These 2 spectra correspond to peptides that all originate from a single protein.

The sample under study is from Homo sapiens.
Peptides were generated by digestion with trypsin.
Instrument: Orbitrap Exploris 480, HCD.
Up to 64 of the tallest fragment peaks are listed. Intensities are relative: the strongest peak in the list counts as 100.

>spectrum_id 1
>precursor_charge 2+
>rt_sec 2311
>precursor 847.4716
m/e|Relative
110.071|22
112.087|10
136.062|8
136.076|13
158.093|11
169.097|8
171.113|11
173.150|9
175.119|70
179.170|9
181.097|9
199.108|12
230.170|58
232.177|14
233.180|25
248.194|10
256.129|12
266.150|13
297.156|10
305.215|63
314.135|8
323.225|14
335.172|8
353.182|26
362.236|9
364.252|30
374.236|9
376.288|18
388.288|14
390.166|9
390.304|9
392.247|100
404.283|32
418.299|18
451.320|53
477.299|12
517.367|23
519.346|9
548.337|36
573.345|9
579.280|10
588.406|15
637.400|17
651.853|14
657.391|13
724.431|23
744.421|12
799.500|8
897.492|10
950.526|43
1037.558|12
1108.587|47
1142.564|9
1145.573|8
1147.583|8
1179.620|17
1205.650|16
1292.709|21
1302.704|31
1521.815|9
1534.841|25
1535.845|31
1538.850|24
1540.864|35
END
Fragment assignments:
392.247 b1
305.215 cleaved tag
451.320 y1
1108.587 y7
950.526 y5
1302.704 y9
364.252 a1
353.182 int PPAS
724.431 y3
637.400 y2
1205.650 y8
651.853 y9^2
657.391 b4
266.150 int PPA
1037.558 y6
256.129 int PAS
744.421 b5
579.280 int PPASPE
314.135 int SPE
Putative peptide: [TMTpro]-SPPASPESWK[TMTpro] [very high, 99%]

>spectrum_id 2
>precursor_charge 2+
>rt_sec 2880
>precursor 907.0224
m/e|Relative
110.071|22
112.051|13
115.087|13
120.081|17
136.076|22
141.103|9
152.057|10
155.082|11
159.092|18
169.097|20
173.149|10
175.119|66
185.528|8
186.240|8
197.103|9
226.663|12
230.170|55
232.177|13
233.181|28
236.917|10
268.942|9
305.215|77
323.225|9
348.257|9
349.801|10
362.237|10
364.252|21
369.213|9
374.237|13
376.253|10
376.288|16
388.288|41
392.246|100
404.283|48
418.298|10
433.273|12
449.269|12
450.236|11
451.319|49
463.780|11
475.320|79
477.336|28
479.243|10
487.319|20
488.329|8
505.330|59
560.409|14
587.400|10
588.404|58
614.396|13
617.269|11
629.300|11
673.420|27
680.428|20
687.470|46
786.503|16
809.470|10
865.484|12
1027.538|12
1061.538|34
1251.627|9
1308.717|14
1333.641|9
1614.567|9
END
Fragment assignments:
392.246 b1
305.215 cleaved tag
505.330 b2
451.319 y1
477.336 a2
673.420 b4
364.252 a1
487.319 b2-H2O
680.428 y3
786.503 b5
1308.717 y9
1027.538 y6
629.300 int PALSME
809.470 y4
369.213 int PALS
Putative peptide: [TMTpro]-SIPALSMETQK[TMTpro] [very high, 99%]

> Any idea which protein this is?
Chromosome alignment-maintaining phosphoprotein 1 (CHAMP1, Q96JM3).

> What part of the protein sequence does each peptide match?
SIPALSMETQK (126-136), SPPASPESWK (382-391).

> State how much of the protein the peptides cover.
3% of the sequence (21 out of 812 residues).